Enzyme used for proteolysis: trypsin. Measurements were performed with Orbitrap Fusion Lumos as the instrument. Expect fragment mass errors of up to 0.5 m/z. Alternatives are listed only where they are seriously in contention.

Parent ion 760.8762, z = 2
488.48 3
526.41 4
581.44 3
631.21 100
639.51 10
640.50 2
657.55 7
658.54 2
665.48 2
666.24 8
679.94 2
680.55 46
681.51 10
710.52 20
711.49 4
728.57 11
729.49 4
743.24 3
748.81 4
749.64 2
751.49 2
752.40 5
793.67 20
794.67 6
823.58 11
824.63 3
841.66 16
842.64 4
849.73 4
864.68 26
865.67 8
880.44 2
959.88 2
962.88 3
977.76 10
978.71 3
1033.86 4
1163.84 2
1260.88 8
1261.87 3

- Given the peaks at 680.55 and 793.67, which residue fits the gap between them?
  Delta = 113.12; match: leucine or isoleucine (L/I) (residue mass 113.08).

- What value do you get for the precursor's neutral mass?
  Multiplying (m/z − 1.00728) by 2 gives a neutral mass of 1519.738 Da.

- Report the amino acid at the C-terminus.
  Lysine (K)

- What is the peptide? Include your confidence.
  EMPWLAIPFSDSK
Match confidence: 99%

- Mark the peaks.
  - y(11)^2, 631.21
- y(6), 680.55
- y(8), 864.68
- b(6)-18, 710.52
- y(7), 793.67
- b(7), 841.66
- b(7)-18, 823.58
- b(6), 728.57
- y(9), 977.76
- b(5)-18, 639.51
- y(6) isotope, 681.51
- y(11), 1260.88
- y(8) isotope, 865.67
- b(5), 657.55
- y(7) isotope, 794.67
- b(6)-18 isotope, 711.49
- b(7) isotope, 842.64
- b(4)-18, 526.41
- b(6) isotope, 729.49
- y(11) isotope, 1261.87
- y(9) isotope, 978.71
- b(5) isotope, 658.54
- y(10), 1163.84

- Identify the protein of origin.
  protein-disulfide reductase (SELMODRAFT_440252, D8RAI0), residues 270 to 282 (other genes whose proteins hold it: 1).

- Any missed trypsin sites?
  Zero.

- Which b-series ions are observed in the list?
  b5, b6 and b7.

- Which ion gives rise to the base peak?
  m/z 631.21 is identified as y(11)^2, representing the last 11 residues (PWLAIPFSDSK), charge 2+.